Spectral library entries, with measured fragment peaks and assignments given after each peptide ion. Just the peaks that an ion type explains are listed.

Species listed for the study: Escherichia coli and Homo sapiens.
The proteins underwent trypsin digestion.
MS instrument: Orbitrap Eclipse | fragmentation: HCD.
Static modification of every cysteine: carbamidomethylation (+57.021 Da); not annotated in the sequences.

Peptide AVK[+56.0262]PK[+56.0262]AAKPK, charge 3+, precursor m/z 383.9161
<pre>
1. 84.08	96 = immonium K-NH3
2. 129.10	100 = y1-H2O
3. 130.09	17 = y1-NH3
4. 143.12	76 = a2
5. 147.11	26 = y1
6. 171.11	15 = b2
7. 226.15	32 = y2-H2O
8. 244.17	71 = y2
9. 271.18	5 = int. AAK
10. 327.20	16 = int. K[+56.0262]AA
11. 353.22	30 = int. PK[+56.0262]A
12. 355.23	32 = b3
13. 372.26	10 = y3
14. 398.26	53 = y7++
15. 424.26	30 = int. PK[+56.0262]AA
16. 443.30	13 = y4
17. 466.30	16 = int. K[+56.0262]PK[+56.0262]
18. 490.32	17 = y8++
19. 514.33	28 = y5
20. 537.34	7 = int. K[+56.0262]PK[+56.0262]A
21. 552.35	17 = int. PK[+56.0262]AAK
22. 698.45	16 = y6
23. 795.51	28 = y7
</pre>
Chance of being right: 0.90

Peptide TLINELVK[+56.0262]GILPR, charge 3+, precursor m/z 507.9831
<pre>
1. 143.12	5 = int. GI-CO
2. 171.11	2 = int. GI
3. 175.12	7 = y1
4. 187.14	45 = a2
5. 215.14	21 = b2
6. 216.10	2 = int. NE-CO
7. 226.08	2 = int. NE-H2O
8. 228.13	7 = int. IN
9. 242.15	3 = int. K[+56.0262]G
10. 244.09	8 = int. NE
11. 255.15	10 = y2-NH3
12. 272.17	20 = y2
13. 284.20	3 = int. VK[+56.0262]
14. 310.21	2 = b3-H2O
15. 328.22	3 = b3
16. 339.17	2 = int. INE-H2O
17. 341.22	2 = int. LIN
18. 355.23	6 = int. K[+56.0262]GI
19. 357.18	22 = int. INE
20. 368.23	3 = y3-NH3
21. 370.24	17 = y6++
22. 385.26	21 = y3
23. 419.78	2 = y7++
24. 425.24	5 = b4-NH3
25. 442.27	3 = b4
26. 456.24	5 = int. NELV
27. 470.26	6 = int. LINE
28. 498.34	13 = y4
29. 543.31	2 = a5
30. 553.30	10 = b5-H2O
31. 554.28	4 = b5-NH3
32. 555.36	100 = y5
33. 571.31	14 = b5
34. 656.40	2 = a6
35. 666.38	4 = b6-H2O
36. 667.37	4 = b6-NH3
37. 684.39	7 = b6
38. 739.48	46 = y6
39. 765.45	2 = b7-H2O
40. 766.44	3 = b7-NH3
41. 783.46	4 = b7
42. 838.55	15 = y7
43. 951.63	7 = y8
44. 1080.67	3 = y9
45. 1194.72	2 = y10
</pre>
Chance of being right: 0.90

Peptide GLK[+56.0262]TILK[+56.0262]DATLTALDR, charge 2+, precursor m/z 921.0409
<pre>
1. 143.12	5 = a2
2. 171.11	6 = b2
3. 175.12	25 = y1
4. 268.17	14 = int. K[+56.0262]T-H2O
5. 286.18	12 = int. K[+56.0262]T
6. 290.15	7 = y2
7. 298.21	4 = int. LK[+56.0262]
8. 355.23	49 = b3
9. 381.25	8 = int. LK[+56.0262]T-H2O
10. 399.26	6 = int. LK[+56.0262]T
11. 403.23	9 = y3
12. 438.27	29 = b4-H2O
13. 456.28	19 = b4
14. 474.27	13 = y4
15. 512.34	4 = int. LK[+56.0262]TI
16. 551.36	26 = b5-H2O
17. 569.37	8 = b5
18. 575.31	19 = y5
19. 664.44	7 = b6-H2O
20. 682.45	4 = b6
21. 688.40	10 = y6
22. 789.45	22 = y7
23. 860.48	34 = y8
24. 866.57	5 = b7
25. 975.51	69 = y9
26. 1159.63	78 = y10
27. 1254.70	9 = y11-H2O
28. 1272.71	100 = y11
29. 1385.80	37 = y12
30. 1486.85	56 = y13
</pre>
Chance of being right: 0.90